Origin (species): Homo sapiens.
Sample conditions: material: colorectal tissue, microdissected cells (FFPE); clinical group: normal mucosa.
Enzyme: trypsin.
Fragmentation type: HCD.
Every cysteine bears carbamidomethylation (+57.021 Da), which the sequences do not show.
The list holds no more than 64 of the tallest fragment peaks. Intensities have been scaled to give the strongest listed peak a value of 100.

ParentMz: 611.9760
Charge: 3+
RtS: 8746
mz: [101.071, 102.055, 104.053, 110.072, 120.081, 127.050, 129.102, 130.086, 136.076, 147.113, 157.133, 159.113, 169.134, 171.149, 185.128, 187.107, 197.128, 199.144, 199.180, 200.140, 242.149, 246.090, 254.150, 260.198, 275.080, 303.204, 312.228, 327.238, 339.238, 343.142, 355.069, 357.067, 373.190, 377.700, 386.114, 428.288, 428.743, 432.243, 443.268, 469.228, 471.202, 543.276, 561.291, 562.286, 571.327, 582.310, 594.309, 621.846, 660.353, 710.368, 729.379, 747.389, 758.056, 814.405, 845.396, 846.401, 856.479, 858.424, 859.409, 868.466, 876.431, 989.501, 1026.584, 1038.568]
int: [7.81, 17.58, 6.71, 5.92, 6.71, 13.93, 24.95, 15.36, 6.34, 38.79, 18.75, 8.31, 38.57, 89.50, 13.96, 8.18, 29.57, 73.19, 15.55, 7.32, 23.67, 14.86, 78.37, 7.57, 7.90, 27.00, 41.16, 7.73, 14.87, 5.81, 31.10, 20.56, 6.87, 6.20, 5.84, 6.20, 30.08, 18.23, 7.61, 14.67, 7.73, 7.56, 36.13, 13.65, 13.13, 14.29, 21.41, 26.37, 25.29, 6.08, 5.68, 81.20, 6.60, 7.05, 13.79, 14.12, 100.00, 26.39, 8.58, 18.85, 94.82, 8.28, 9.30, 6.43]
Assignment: VVLMQCNIESVEEGVK (prob. 0.99)
Mods: only the fixed ones
Precursor error: +2.7 ppm
Cleavages seen: 12 of 15
From protein: Nuclear receptor-binding protein (NRBP1, Q9UHY1)
Protein positions: 444-459
Taxon: Homo sapiens
Observed mass: 1832.906 Da
Peaks accounted for:
Q immonium 101.071
E immonium 102.055
M immonium 104.053
y1-H2O 129.102
y1-NH3 130.086
y1 147.113
int(SV-CO) 159.113
a2 171.149
int(SV) 187.107
b2 199.144
int(CN) 275.080
y3 303.204
b3 312.228
int(LMQ) 373.190
y4 432.243
b4 443.268
y5-H2O 543.276
y5 561.291
b5 571.327
y6 660.353
y7-H2O 729.379
y7 747.389
b7 845.396
b7 isotope 846.401
y8-H2O 858.424
y8-NH3 859.409
y8 876.431
y9 989.501